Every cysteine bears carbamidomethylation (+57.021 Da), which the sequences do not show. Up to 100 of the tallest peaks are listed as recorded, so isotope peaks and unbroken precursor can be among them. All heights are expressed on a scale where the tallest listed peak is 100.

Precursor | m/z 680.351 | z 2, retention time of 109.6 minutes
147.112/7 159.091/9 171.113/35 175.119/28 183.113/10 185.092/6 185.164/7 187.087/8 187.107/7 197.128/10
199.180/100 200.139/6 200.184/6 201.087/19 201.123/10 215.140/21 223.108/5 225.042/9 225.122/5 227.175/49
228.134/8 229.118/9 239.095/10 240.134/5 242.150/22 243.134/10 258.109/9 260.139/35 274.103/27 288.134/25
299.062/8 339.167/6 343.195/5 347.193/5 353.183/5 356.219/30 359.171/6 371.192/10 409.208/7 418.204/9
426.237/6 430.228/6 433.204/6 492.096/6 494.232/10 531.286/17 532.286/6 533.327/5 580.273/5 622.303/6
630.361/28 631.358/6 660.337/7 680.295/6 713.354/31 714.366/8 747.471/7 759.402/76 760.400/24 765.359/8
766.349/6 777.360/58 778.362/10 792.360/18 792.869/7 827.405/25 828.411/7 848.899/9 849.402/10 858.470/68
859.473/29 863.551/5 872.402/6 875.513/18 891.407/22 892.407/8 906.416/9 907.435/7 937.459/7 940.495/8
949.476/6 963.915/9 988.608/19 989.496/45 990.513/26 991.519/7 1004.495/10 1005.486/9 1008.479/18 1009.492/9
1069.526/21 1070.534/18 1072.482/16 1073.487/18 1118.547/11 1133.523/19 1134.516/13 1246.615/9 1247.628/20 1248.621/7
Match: LGAEMVEVLQDR, 99%
Modified residues: none
Formula: C57H98N16O20S
Explained intensity: 29%
Cleavages seen: 10 of 11
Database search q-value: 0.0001
Source protein: LysR family transcriptional regulator (B9G79_03975, A0A1Z3N5N8)
Residues: 85-96
Protein's organism: Bdellovibrio bacteriovorus
Order not shown by the fragments: Q10-D11
Ions assigned: y6 (759.402); y7 (858.470); y8 (989.496); b2 (171.113); y7 13C (859.473); y5 (630.361); y1 (175.119); y6 13C (760.400); b3 (242.150); y4 (531.286); y9 (1118.547); b4 (371.192); y11 (1246.615); int(GAE) (258.109); y3 (418.204); y4 13C (532.286); b4-H2O (353.183); a4 (343.195)

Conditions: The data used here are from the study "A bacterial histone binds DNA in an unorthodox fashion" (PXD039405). Sample conditions: organism: Bdellovibrio bacteriovorus; material: cells; extract: whole cell extract; method: Q Exactive, HCD, 120 min gradient. The protein sample was treated with trypsin for digestion. The spectra were recorded with HCD fragmentation.